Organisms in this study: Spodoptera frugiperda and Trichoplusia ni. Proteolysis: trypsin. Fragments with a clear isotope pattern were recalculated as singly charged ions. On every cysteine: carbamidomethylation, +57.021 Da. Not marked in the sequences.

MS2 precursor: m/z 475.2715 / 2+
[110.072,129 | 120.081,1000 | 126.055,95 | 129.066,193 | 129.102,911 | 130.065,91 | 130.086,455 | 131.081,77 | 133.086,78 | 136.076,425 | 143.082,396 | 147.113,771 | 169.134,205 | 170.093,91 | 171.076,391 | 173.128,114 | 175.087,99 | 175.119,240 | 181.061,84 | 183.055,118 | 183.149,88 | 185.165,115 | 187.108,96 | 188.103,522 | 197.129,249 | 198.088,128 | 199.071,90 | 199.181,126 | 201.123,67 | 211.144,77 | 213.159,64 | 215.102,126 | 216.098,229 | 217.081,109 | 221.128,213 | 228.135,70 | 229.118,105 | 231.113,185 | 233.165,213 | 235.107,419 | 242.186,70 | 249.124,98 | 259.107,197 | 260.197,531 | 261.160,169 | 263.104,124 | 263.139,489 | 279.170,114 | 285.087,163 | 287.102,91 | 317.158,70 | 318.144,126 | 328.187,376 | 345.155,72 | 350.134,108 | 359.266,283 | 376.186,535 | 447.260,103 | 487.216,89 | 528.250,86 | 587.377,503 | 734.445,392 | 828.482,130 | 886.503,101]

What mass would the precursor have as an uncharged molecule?
948.528 Da, where the mass equals 2 times (m/z − 1.00728).

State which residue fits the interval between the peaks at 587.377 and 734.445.
The residue matching the gap of 147.068 is phenylalanine (F), residue mass 147.068.

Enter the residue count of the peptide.
The peptide is 8 residues long.

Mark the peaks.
{"147.113": "y1", "260.197": "y2", "359.266": "y3", "587.377": "y5", "734.445": "y6", "216.098": "b2", "129.102": "y1-H2O", "130.086": "y1-NH3", "242.186": "y2-H2O", "198.088": "b2-H2O", "199.071": "b2-NH3", "345.155": "b3-H2O", "188.103": "a2", "328.187": "int. IDV", "376.186": "int. FID", "120.081": "immonium F"}

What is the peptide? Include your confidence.
1. NTFIDVLK (confidence 98%)

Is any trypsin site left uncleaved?
It has none.

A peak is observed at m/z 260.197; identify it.
Assignment for m/z 260.197: y2, i.e. the last 2 residues (LK), charge 1+.